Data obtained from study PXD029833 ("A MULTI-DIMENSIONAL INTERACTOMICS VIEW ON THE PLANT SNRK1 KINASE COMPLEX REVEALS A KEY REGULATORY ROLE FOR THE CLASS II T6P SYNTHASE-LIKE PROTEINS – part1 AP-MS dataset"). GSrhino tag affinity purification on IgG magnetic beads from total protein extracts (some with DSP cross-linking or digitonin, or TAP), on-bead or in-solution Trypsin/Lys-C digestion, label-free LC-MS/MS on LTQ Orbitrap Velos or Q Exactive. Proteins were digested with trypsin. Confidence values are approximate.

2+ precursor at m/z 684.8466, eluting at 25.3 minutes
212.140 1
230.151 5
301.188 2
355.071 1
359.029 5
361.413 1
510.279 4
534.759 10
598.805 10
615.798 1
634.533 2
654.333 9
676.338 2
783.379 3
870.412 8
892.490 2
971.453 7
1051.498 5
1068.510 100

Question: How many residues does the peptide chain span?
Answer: Peptide length = 13 residues.

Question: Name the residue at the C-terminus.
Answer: That is arginine (R).

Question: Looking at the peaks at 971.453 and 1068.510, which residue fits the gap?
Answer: The distance between the peaks is 97.057, which fits the residue mass of proline (P), 97.053.

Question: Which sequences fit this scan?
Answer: ATKPTSEGSPHTR [99%]

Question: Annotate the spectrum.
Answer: 510.279 y4, 654.333 y6, 783.379 y7, 870.412 y8, 971.453 y9, 1068.510 y10, 534.759 y10^2, 598.805 y11^2, 301.188 b3, 1051.498 y10-17, 676.338 p-17^2, 212.140 internal TK-18, 230.151 internal TK

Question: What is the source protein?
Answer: Protein RDM16 (RDM16, Q9C7E7), residues 257 to 269 (shared; other genes: 2).

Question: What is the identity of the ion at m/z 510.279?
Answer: m/z 510.279 represents y4, namely the last 4 residues (PHTR), charge 1+.

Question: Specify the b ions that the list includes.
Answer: b3.